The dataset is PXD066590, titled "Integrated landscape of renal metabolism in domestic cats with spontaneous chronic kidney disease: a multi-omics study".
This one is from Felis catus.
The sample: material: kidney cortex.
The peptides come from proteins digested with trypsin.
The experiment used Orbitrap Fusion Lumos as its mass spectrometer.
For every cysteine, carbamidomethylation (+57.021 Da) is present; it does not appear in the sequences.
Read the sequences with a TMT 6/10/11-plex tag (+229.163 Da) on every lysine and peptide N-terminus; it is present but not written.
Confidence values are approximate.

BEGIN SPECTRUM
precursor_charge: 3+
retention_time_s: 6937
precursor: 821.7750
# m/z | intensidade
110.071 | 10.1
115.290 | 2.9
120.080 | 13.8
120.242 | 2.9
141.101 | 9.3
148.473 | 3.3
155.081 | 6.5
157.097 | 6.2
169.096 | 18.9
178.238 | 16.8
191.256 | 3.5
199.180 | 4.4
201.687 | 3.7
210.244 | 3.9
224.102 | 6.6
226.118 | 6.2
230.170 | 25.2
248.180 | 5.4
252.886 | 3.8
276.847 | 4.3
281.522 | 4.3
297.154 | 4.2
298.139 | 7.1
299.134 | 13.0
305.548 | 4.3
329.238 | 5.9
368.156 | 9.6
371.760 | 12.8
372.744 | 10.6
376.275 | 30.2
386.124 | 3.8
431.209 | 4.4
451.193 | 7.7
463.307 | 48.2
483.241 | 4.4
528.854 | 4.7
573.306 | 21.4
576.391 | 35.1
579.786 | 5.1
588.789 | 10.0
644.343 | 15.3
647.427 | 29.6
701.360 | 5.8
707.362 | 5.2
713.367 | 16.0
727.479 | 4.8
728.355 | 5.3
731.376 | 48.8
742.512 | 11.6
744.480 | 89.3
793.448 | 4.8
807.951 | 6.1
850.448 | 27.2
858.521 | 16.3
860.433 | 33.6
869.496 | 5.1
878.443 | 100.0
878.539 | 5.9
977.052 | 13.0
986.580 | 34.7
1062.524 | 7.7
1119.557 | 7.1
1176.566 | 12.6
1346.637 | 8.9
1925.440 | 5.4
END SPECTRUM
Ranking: {"VEDASFPSGGSTIGANPALSK": "almost certain, 99%"}
Modified residues: only the fixed ones; Molecular formula: C102[13C]8H177N25[15N]2O36; Monoisotopic mass: 2462.3059 Da; Precursor mass error: -1.1 ppm; Explained intensity: 73%; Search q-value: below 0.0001; Source protein: WH1 domain-containing protein (SCAF4, A0ABI7WMP5); Protein positions: 918-938; Protein's organism: Felis catus; Neutral mass: 2462.303 Da; Residues the ladder does not order: E2-D3, P7-S8, S11-I13, G14-A15
Marked peaks:
120.080  imm F
141.101  internal PA-CO
169.096  internal PA
230.170  intact tag
299.134  internal PSGG
329.238  b1
372.744  y5++
376.275  y1
463.307  y2
573.306  b3
576.391  y3
644.343  b4
647.427  y4
713.367  b5-H2O
731.376  b5
744.480  y5
850.448  a6
858.521  y6
860.433  b6-H2O
878.443  b6
986.580  y8
1062.524  b8
1119.557  b9
1176.566  b10
1346.637  b12-H2O